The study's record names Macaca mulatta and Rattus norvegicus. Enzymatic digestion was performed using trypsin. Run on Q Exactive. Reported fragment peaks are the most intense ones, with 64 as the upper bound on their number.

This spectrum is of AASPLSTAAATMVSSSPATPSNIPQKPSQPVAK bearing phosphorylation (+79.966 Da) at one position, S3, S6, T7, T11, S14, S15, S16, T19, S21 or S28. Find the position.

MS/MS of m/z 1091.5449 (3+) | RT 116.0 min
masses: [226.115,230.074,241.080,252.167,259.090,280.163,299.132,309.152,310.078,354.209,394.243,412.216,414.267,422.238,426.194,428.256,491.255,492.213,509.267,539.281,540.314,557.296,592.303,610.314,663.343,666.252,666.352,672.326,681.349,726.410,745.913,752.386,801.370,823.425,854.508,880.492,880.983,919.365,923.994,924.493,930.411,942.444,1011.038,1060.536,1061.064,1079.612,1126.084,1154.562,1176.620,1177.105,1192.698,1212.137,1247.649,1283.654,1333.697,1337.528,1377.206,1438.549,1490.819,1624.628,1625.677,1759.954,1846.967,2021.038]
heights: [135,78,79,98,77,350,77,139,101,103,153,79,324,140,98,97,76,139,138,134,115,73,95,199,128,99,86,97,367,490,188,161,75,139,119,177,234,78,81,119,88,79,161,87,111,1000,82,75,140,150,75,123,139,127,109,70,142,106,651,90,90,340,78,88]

S3, not S6, is consistent with b3 at 310.078 and y28 2+ at 1377.206. The modification must be on S3, not on T7, to fit b3 at 310.078, y27 2+ at 1333.697 and y28 2+ at 1377.206. A modification at S3 accounts for y23 2+ at 1176.620, y25 2+ at 1247.649 and y28 2+ at 1377.206, whereas one at T11 does not. Answer: S3 (AAS(ph)PLSTAAATMVSSSPATPSNIPQKPSQPVAK).

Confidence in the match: 99%
Ion assignments: 226.12 is PQ internal, 299.13 is PSN internal, 309.15 is b4-H3PO4, 310.08 is b3, 354.21 is PQK internal, 412.22 is PSNI internal, 414.27 is y4, 422.24 is b5-H3PO4, 509.27 is b6-H3PO4, 540.31 is y10 2+, 610.31 is b7-H3PO4, 666.35 is PQKPSQ internal, 681.35 is b8-H3PO4, 726.41 is y7, 745.91 is y14 2+, 752.39 is b9-H3PO4, 823.43 is b10-H3PO4, 854.51 is y8, 880.49 is y17 2+, 923.99 is y18 2+, 924.49 is b11-H3PO4, 1011.04 is y20 2+, 1079.61 is y10, 1126.08 is y22 2+, 1154.56 is b13-H3PO4, 1176.62 is y23 2+, 1192.70 is y11, 1212.14 is y24 2+, 1247.65 is y25 2+, 1333.70 is y27 2+, 1377.21 is y28 2+, 1490.82 is y14, 1759.95 is y17, 1846.97 is y18, 2021.04 is y20